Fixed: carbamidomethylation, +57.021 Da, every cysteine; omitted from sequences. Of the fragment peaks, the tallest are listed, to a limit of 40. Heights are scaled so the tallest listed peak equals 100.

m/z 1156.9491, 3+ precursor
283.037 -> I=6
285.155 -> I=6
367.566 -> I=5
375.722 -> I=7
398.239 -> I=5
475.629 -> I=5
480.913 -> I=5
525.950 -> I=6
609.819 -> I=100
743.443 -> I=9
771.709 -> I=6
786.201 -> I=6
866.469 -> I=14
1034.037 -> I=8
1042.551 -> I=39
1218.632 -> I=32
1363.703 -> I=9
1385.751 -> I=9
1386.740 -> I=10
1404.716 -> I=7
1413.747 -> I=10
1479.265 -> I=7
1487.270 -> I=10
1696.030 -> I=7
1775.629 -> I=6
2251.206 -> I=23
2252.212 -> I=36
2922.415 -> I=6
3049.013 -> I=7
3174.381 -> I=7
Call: LVGQVFVGGSVINDGPVRVLEDPENQPQPRPR [60%]; none of these [40%]
Neutral mass: 3467.825 Da
Fragment ions: 609.819 y10^2+; 1042.551 y18^2+; 2252.212 b22 M+1; 1218.632 y10; 2251.206 b22; 1363.703 y25^2+; 1385.751 b14; 743.443 b7; 1034.037 y18-17^2+; 1404.716 y26-17^2+; 375.722 y6^2+; 285.155 VGQ internal; 398.239 b4

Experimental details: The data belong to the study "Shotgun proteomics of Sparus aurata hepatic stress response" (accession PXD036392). The sample was prepared from Sparus aurata. Recorded for this sample: material: liver; trial: overcrowding; time: 54 days. The digest was prepared with trypsin. Instrument of acquisition: Q Exactive.